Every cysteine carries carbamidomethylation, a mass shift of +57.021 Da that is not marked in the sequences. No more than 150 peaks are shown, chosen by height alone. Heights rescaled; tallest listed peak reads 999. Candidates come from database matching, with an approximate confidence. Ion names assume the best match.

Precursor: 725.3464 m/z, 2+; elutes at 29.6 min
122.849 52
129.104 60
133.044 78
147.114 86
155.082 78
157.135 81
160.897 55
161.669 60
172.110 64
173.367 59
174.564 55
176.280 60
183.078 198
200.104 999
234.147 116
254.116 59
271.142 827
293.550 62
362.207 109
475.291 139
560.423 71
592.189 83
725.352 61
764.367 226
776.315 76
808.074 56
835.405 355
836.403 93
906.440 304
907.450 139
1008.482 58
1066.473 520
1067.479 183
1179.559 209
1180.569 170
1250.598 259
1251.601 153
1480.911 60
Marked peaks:
  147.114 y1
  234.147 y2
  362.207 y3
  475.291 y4
  764.367 y6
  835.405 y7
  906.440 y8
  1066.473 y9
  1179.559 y10
  1250.598 y11
  200.104 b2
  271.142 b3
  129.104 y1-H2O
  183.078 b2-NH3
  254.116 b3-NH3
  172.110 a2
  725.352 prec++
  133.044 immonium C(cam)
  836.403 y7 M+1
  907.450 y8 M+1
  1067.479 y9 M+1
  1180.569 y10 M+1
  1251.601 y11 M+1
Leading candidate: AQALCAACEIQSK, 99%
Mods: only the fixed ones | Calculated mass: 1448.6752 Da | Precursor mass error: +2.1 ppm | Explained intensity: 85% | Cleavages seen: 10 of 12 | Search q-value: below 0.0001 | Precursor neutral mass: 1448.678 Da | Residues whose order the peaks leave open: A1-Q2, C8-E9

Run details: The sample is from Trichoplusia ni. Conditions of this sample: strain: High Five cells; material: purified recombinant human UBR4/KCMF1/CALM1 complex with copurified insect proteins; extract: HisTrap affinity and size-exclusion purification. Protein digestion was performed with trypsin. Instrument used: Orbitrap Exploris 480. Fragmentation used: HCD.